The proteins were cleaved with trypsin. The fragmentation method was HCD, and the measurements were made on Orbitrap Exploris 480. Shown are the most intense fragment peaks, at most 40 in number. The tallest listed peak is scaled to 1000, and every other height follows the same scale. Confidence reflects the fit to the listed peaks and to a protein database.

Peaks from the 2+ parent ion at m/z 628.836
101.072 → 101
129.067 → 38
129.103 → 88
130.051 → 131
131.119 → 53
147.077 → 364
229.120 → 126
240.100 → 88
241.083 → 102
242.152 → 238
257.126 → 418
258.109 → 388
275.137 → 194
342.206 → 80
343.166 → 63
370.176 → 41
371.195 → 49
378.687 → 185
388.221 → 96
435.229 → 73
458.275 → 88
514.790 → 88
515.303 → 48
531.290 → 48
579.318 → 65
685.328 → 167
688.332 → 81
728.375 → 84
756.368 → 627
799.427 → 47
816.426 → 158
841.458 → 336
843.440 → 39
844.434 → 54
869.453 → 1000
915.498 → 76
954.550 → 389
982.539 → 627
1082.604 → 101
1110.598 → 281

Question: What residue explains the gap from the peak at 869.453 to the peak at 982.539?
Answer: The difference is 113.086, which corresponds to leucine or isoleucine (L/I), residue mass 113.084.

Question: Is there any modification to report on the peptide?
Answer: No reportable modification.

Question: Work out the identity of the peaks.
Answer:
101.072,imm. Q
129.067,y1-H2O
130.051,y1-NH3
147.077,y1
242.152,internal IQ
257.126,y2-H2O
258.109,y2-NH3
275.137,y2
343.166,b6(2+)
370.176,b7-NH3(2+)
371.195,y3-NH3
378.687,b7(2+)
388.221,y3
435.229,b8(2+)
685.328,b6
728.375,a7
756.368,b7
841.458,a8
869.453,b8
982.539,b9
1082.604,a10
1110.598,b10

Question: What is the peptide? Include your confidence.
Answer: AREEAQAIIQQ (99%)

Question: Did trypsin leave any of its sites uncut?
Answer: Number missed: 1, directly after R2.

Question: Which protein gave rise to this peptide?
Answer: ATP synthase subunit b (atpF, A0A1M6HP03, Desulfofundulus thermosubterraneus), residues 71 to 81.

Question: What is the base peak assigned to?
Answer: m/z 869.453 is labelled b8, which refers to the first 8 residues (AREEAQAI), charge 1+.